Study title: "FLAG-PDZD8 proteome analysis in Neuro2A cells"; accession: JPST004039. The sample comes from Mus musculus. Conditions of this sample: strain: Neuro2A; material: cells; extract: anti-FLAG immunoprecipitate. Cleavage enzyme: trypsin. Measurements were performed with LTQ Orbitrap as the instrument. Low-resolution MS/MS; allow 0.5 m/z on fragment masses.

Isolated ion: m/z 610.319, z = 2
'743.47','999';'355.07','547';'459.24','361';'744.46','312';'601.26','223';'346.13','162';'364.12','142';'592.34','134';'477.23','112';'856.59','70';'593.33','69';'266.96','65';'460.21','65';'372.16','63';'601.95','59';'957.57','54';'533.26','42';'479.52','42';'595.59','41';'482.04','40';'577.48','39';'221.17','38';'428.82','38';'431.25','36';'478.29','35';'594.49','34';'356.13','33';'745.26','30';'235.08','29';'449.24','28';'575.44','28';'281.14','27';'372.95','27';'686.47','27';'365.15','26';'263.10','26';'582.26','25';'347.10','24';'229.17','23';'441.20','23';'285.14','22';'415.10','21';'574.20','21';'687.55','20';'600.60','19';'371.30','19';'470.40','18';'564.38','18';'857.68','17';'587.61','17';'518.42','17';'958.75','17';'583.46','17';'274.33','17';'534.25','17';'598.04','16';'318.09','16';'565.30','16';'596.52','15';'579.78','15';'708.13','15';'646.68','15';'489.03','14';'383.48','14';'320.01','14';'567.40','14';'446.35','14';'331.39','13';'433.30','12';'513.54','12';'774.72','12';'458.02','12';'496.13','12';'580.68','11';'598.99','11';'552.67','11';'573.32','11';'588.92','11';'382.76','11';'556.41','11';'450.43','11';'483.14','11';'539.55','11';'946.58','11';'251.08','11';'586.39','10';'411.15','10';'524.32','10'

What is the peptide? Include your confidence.
DFTLPISD[Carbamidomethyl]VR - high

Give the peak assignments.
m/z 533.26: y4
m/z 743.47: y6
m/z 856.59: y7
m/z 428.82: y7++
m/z 957.57: y8
m/z 263.10: b2
m/z 364.12: b3
m/z 477.23: b4
m/z 574.20: b5
m/z 346.13: b3-H2O
m/z 459.24: b4-H2O
m/z 235.08: a2
m/z 449.24: a4
m/z 601.26: precursor-H2O++
m/z 365.15: b3 isotope
m/z 478.29: b4 isotope
m/z 534.25: y4 isotope
m/z 744.46: y6 isotope
m/z 857.68: y7 isotope
m/z 958.75: y8 isotope

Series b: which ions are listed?
b2, b3, b4 and b5.

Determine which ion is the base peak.
It is y6 at m/z 743.47: the last 6 residues (PISDVR), charge 1+.

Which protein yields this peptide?
Monofunctional C1-tetrahydrofolate synthase, mitochondrial (Mthfd1l, Q3V3R1), residues 925 to 934.

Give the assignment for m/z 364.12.
The peak at m/z 364.12 belongs to b3, i.e. the first 3 residues (DFT), charge 1+.